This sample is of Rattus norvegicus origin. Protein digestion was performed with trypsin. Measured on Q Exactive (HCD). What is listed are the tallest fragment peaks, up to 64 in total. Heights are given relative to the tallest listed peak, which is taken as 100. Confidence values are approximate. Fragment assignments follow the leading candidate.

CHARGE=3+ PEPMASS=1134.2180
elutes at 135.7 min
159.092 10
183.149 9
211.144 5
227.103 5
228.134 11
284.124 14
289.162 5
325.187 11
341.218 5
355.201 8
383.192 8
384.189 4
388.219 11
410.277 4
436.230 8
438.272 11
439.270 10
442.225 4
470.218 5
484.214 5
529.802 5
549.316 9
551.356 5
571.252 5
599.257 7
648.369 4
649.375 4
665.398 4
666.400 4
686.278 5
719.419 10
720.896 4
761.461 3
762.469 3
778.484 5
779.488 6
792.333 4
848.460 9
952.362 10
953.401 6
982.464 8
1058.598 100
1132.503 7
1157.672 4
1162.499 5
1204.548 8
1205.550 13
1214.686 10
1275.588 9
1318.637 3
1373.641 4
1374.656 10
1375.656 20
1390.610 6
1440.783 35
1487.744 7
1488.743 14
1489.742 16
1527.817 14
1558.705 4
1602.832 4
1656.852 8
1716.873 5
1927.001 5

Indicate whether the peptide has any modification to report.
Yes, it has carbamidomethylation on C2 and carbamidomethylation on C8.

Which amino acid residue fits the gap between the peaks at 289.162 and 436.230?
The gap amounts to 147.068; the matching residue is phenylalanine (F) at residue mass 147.068.

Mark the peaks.
289.162 (y3), 436.230 (y4), 549.316 (y5), 719.419 (y7), 848.460 (y8), 1058.598 (y10), 529.802 (y10++), 1157.672 (y11), 1214.686 (y12), 1440.783 (y14), 720.896 (y14++), 1527.817 (y15), 1656.852 (y16), 792.333 (b7), 952.362 (b8), 1162.499 (b10), 1275.588 (b11), 1390.610 (b12), 1558.705 (b14), 1487.744 (y28-H2O++), 183.149 (int(PI-CO)), 211.144 (int(PI)), 227.103 (int(PE)), 284.124 (int(DPA)), 383.192 (int(PEGV)), 384.189 (int(PASQ)), 571.252 (int(PAWES)), 159.092 (W immonium)

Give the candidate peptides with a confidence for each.
FC(cam)TPASQC(cam)PIIDPAWESPEGVPIEGIIFGGR [99%]

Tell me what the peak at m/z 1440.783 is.
The signal at m/z 1440.783 is annotated y14: the last 14 residues (PEGVPIEGIIFGGR), charge 1+.